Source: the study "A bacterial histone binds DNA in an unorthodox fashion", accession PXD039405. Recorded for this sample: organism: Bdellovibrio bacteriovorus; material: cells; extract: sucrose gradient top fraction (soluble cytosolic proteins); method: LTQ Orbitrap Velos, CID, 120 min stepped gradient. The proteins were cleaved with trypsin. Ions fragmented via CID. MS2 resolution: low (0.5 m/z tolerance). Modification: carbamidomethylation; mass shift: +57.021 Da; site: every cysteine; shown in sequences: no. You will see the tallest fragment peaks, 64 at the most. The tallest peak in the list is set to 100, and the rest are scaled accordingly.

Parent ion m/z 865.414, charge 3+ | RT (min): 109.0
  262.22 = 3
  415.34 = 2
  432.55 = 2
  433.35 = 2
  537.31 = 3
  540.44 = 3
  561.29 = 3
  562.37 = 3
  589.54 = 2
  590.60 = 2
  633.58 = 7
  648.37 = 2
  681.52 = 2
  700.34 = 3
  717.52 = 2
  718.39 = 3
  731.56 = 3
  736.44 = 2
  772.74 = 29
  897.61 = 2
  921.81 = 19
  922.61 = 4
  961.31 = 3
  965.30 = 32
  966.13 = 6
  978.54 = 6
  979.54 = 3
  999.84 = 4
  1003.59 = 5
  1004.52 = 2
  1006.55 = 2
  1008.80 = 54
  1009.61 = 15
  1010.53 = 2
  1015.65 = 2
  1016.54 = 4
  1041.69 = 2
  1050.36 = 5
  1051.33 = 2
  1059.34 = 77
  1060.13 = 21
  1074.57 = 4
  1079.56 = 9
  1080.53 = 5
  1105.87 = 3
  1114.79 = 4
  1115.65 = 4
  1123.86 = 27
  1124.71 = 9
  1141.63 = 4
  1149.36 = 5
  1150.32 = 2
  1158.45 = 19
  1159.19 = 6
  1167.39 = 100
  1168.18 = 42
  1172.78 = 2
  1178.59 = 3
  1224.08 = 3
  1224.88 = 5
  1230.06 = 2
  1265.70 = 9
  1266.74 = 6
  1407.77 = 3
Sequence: FNSETSSFTNTISVTNPTEDFKK
Chance of being right: 0.99
Other contenders: none
Formula: C113H172N28O42; Monoisotopic mass: 2593.2184 Da; Share of listed intensity explained: 62%; Cleavages seen: 11 of 22; Protein match: Membrane protein insertase YidC (yidC, Q6MGL3); Position in protein: 171-193; Species: Bdellovibrio bacteriovorus; Stretches of unproven order: F8-I12, N16-E19, D20-K23
Identified fragments:
537.31,y4
978.54,y8
1079.56,y9
540.44,y9^2+
1178.59,y10
1265.70,y11
633.58,y11^2+
921.81,y16^2+
1008.80,y18^2+
1059.34,y19^2+
1123.86,y20^2+
1167.39,y21^2+
1224.08,y22^2+
262.22,b2
561.29,b5-H2O
965.30,y17^2+ or b18^2+
1158.45,y21-H2O^2+ or y21-NH3^2+
979.54,y8 iso1
1080.53,y9 iso1
1266.74,y11 iso1